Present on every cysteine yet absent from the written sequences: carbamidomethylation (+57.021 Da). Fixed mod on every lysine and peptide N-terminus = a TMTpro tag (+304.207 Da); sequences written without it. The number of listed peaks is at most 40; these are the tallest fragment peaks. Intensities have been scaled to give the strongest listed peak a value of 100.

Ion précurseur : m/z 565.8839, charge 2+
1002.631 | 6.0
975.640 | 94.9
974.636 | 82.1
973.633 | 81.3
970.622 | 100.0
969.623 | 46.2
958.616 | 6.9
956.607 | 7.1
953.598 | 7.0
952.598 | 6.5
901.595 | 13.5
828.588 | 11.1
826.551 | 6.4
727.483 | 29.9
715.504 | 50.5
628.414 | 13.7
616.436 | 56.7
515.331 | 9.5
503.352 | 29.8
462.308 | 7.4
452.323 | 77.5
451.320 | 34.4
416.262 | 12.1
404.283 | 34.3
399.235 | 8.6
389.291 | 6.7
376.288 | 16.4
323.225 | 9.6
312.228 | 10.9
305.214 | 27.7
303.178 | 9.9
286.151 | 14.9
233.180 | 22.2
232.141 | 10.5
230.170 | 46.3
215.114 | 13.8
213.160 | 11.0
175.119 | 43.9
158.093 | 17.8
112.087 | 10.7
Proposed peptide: VVLVLAGR
Assignment confidence: firm, 99%
Mods: only the fixed ones; Theoretical neutral mass: 1129.7508 Da; Precursor mass error: +2.2 ppm; Matched intensity: 39%; Source protein: Large ribosomal subunit protein eL27 (RPL27, P61353); Organism: Homo sapiens; Measured neutral mass: 1129.753 Da
Identified fragments: y1 (175.119) | y2 (232.141) | y3 (303.178) | y4 (416.262) | y5 (515.331) | y6 (628.414) | y7 (727.483) | b1 (404.283) | b2 (503.352) | b3 (616.436) | b4 (715.504) | b5 (828.588) | y1-NH3 (158.093) | y2-NH3 (215.114) | y3-NH3 (286.151) | y4-NH3 (399.235) | a1 (376.288) | int. VLV (312.228) | immonium R-NH3 (112.087) | whole tag (305.214)

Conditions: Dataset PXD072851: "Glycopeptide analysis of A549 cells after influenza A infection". Conditions of this sample: organism: Homo sapiens; influenza A virus; strain: A549; material: cells; fraction: F13. Proteolysis: trypsin. The fragments were produced by HCD.